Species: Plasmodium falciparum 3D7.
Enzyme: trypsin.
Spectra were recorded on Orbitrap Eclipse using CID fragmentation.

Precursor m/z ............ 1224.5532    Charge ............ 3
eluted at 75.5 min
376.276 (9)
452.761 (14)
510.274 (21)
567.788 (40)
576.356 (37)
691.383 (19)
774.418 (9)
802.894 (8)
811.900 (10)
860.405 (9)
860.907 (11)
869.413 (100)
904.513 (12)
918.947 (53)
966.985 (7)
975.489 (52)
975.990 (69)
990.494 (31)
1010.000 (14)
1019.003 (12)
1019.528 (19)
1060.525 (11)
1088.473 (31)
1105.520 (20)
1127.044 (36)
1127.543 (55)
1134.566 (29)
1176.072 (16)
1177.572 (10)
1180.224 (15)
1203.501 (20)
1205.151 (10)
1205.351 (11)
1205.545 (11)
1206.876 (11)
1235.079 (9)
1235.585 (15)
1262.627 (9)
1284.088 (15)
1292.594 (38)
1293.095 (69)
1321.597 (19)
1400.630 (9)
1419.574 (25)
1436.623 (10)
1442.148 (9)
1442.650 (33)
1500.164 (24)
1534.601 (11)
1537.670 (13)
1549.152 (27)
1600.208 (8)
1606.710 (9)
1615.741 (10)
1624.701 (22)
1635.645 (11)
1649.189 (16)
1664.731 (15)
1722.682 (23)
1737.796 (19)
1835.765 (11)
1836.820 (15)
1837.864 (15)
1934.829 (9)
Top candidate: [TMT6plex]-DK[TMT6plex]SDDDQSTTADVLSTDTDDSET[Phospho]DAEK[TMT6plex]
P(correct): 50%
Other possibilities: [TMT6plex]-K[TMT6plex]DSDDDQSTTADVLSTDTDDSET[Phospho]DAEK[TMT6plex] (prob. 45%)
These differ by one swap of neighbours.
Marked peaks (top candidate): y1 = 376.276 | b4++ = 452.761 | b5++ = 510.274 | b6++ = 567.788 | y3 = 576.356 | y4 = 691.383 | y5-H3PO4 = 774.418 | b11-H2O++ = 802.894 | b11++ = 811.900 | b12-H2O++ = 860.405 | b12-NH3++ = 860.907 | b12++ = 869.413 | b4 = 904.513 | b13++ = 918.947 | b14++ = 975.489 | b14++ iso1 = 975.990 | y7-H3PO4 = 990.494 | b15-H2O++ = 1010.000 | b15++ = 1019.003 | b16-H2O++ = 1060.525 | y7 = 1088.473 | y8-H3PO4 = 1105.520 | b17++ = 1127.044 | b17++ iso1 = 1127.543 | b6 = 1134.566 | b18++ = 1177.572 | y8 = 1203.501 | b19++ = 1235.079 | b19++ iso1 = 1235.585 | b7 = 1262.627 | b20-NH3++ = 1284.088 | b20++ = 1292.594 | b20++ iso1 = 1293.095 | y10-H3PO4 = 1321.597 | b22++ = 1400.630 | y10 = 1419.574 | y11-H3PO4 = 1436.623 | b23-H3PO4++ = 1442.148 | y11 = 1534.601 | y12-H3PO4 = 1537.670 | y13-H3PO4 = 1624.701 | y12 = 1635.645 | y13 = 1722.682 | y14 = 1835.765 | y15 = 1934.829